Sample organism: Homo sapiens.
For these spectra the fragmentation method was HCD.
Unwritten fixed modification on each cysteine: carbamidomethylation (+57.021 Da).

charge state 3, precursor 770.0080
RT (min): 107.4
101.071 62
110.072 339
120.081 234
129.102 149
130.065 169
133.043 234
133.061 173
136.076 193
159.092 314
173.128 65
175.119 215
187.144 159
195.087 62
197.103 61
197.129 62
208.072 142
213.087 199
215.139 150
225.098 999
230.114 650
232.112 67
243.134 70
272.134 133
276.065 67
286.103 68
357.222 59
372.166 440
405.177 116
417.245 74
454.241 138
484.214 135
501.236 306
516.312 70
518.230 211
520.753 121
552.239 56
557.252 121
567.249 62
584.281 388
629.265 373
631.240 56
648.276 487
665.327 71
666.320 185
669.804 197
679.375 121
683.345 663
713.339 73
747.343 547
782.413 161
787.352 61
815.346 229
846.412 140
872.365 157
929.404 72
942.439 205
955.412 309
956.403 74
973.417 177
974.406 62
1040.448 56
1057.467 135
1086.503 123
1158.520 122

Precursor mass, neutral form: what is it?
Neutral mass = 3 × (m/z − 1.00728) = 2307.002 Da.

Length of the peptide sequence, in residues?
Residues: 19.

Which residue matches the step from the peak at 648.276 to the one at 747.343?
A residue mass of 99.068, that of valine (V), matches the observed gap of 99.067.

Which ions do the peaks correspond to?
y1 at 133.061; y2 at 230.114; y4 at 501.236; y5 at 648.276; y6 at 747.343; y7 at 846.412; b2 at 225.098; b3 at 372.166; b5 at 629.265; b6 at 815.346; b7 at 872.365; b8 at 973.417; b9 at 1086.503; y2-NH3 at 213.087; y4-NH3 at 484.214; y5-CH4SO at 584.281; y6-CH4SO at 683.345; y7-CH4SO at 782.413; y8-CH4SO at 942.439; y9-CH4SO at 1057.467; y9-H2O^2 at 552.239; y10-CH4SO at 1158.520; b8-H2O at 955.412; a2 at 197.103; a6 at 787.352; int(TL-CO) at 187.144; int(TL-H2O) at 197.129; int(TL) at 215.139; int(RD) at 272.134; int(DC) at 276.065; int(FEQ) at 405.177; immonium Q at 101.071; immonium H at 110.072; immonium F at 120.081; immonium C(cam) at 133.043; immonium W at 159.092

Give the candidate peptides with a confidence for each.
SHFEQWGTLTDCVVM(+15.99)RDPN (0.99)

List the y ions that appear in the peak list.
y1, y2, y4, y5, y6 and y7.

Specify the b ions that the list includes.
b2, b3, b5, b6, b7, b8 and b9.